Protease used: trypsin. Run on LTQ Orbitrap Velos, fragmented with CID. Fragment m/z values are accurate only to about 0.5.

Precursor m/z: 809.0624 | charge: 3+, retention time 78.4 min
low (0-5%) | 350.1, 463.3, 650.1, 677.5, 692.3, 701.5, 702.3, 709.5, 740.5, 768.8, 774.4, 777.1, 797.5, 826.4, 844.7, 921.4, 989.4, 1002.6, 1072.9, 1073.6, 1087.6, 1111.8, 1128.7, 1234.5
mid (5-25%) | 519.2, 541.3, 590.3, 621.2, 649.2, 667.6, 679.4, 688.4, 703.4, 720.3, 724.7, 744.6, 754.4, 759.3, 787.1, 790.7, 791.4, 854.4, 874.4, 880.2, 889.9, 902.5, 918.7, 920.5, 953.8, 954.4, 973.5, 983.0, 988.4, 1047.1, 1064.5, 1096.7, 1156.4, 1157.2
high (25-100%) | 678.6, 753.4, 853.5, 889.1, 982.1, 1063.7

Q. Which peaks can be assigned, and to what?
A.
463.3	b4
541.3	y5
649.2	b5
650.1	b5 isotope
667.6	y12^2
688.4	y6
702.3	b6-H2O
703.4	y19-H2O^3 or b6-NH3
720.3	b6
753.4	y14^2
759.3	y7
853.5	y16^2
874.4	y8
880.2	y17-H2O^2
889.1	y17^2
902.5	b8-H2O
920.5	b8
982.1	y18^2
988.4	y9
989.4	y9 isotope
1063.7	y19^2
1087.6	y10
1156.4	y21^2
1234.5	y11

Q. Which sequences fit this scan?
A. LGEYWASLGDVFVNDAFGTAHR
How sure: strong
Could also be: n/a

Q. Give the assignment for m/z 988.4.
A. Assignment for m/z 988.4: y9, i.e. the last 9 residues (NDAFGTAHR), charge 1+.

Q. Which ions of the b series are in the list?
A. b4, b5, b6 and b8.

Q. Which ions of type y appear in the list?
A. y5, y6, y7, y8, y9, y10, y11, y12, y14, y16, y17, y18, y19 and y21.